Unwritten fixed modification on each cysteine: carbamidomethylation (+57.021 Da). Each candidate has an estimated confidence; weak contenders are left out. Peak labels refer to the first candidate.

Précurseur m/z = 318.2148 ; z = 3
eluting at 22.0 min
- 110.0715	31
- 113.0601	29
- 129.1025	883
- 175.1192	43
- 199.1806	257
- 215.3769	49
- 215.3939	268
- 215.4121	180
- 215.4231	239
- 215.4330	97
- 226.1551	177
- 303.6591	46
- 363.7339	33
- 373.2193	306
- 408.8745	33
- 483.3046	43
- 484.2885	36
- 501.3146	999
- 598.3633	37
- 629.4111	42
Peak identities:
175.1192: y1 +R
373.2193: y3 +PT
129.1025: b2^2 +KK
Best match: KKPLLPTR
ID confidence: 0.90
Modified residues: none; Formula: C44H81N13O10; Calculated monoisotopic mass: 951.6229 Da; Precursor mass error: -0.4 ppm; Intensity explained: 32%; Cleavages seen: 3 of 7; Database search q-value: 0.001; Taxon: Zea mays; Precursor neutral mass: 951.623 Da; Residues the ladder does not order: P3-L5, P6-T7

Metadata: Experimental condition: material: SDS-PAGE gel band of immunoprecipitate; treatment: immunoprecipitation with monoclonal antibody; extract: antibody pull-down, in-gel digest. The enzyme used for digestion was trypsin. Spectra were acquired by HCD fragmentation.